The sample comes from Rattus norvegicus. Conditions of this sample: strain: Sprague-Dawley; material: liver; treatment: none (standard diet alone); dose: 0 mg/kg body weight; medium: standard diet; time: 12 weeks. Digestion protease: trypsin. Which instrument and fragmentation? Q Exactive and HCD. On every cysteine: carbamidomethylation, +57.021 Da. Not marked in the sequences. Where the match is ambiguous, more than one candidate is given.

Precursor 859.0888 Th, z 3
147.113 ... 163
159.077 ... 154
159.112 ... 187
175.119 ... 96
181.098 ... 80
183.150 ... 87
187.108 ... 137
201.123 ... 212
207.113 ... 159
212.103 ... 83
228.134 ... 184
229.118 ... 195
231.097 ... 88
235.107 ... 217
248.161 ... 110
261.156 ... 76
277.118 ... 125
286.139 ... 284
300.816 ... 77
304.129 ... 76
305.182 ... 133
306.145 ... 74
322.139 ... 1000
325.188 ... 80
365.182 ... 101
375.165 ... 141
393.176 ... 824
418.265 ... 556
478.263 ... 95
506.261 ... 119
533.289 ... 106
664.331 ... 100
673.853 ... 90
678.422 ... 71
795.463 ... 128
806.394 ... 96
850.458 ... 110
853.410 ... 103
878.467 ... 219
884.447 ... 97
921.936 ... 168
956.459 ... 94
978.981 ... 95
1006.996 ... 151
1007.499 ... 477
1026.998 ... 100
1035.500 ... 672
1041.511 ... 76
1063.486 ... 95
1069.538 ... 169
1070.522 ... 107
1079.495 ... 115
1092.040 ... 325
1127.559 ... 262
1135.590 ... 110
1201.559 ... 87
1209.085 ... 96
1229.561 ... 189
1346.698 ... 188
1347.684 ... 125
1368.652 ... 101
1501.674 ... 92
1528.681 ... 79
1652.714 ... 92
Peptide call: none found
Neutral mass: 2574.245 Da